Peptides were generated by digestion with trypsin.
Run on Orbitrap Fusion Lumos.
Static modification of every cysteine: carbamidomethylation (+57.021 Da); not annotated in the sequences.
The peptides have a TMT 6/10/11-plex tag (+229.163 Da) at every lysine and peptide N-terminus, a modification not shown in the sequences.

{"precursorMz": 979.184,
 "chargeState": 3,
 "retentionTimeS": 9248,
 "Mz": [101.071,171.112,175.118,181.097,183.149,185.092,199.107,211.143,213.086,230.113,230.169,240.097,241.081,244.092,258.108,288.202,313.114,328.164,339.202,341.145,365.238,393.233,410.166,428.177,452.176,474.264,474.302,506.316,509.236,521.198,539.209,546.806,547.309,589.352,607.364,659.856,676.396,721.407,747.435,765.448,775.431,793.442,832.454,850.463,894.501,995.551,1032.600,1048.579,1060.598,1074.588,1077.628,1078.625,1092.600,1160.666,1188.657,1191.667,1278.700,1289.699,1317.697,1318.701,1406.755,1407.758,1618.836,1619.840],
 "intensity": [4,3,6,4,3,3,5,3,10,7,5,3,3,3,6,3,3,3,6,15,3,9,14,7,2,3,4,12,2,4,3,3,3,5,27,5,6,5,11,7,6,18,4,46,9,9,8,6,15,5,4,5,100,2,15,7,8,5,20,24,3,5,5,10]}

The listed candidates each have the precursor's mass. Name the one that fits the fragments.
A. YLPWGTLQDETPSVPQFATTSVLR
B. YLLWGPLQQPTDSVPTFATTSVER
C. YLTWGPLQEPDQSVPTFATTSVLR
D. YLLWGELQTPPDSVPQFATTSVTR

Answer: C
Per candidate, the matched b and y ions number 10 for A, 3 for B, 21 for C and 3 for D.

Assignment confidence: firm
Peak annotations: 101.07 = Q immonium | 171.11 = internal-PT-CO | 175.12 = y1 | 181.10 = internal-PT-H2O | 183.15 = internal-PL-CO | 185.09 = internal-PD-CO | 199.11 = internal-PT | 211.14 = internal-PL | 213.09 = internal-PD | 230.11 = internal-QE-CO | 230.17 = whole tag | 240.10 = internal-QE-H2O | 244.09 = internal-DQ | 258.11 = internal-QE | 288.20 = y2 | 339.20 = internal-PLQ | 341.15 = internal-PDQ | 365.24 = a1 | 393.23 = b1 | 428.18 = internal-PDQS | 474.30 = y4 | 506.32 = b2 | 546.81 = y10++ | 547.31 = y10++ isotope | 589.35 = b3-H2O | 607.36 = b3 | 676.40 = y6 | 747.44 = y7 | 765.45 = a4 | 775.43 = b4-H2O | 793.44 = b4 | 832.45 = b5-H2O | 850.46 = b5 | 894.50 = y8 | 995.55 = y9 | 1032.60 = a7 | 1060.60 = b7 | 1074.59 = y10-H2O | 1092.60 = y10 | 1160.67 = a8 | 1188.66 = b8 | 1191.67 = y11 | 1278.70 = y12 | 1289.70 = a9 | 1317.70 = b9 | 1318.70 = b9 isotope | 1406.76 = y13 | 1407.76 = y13 isotope | 1618.84 = y15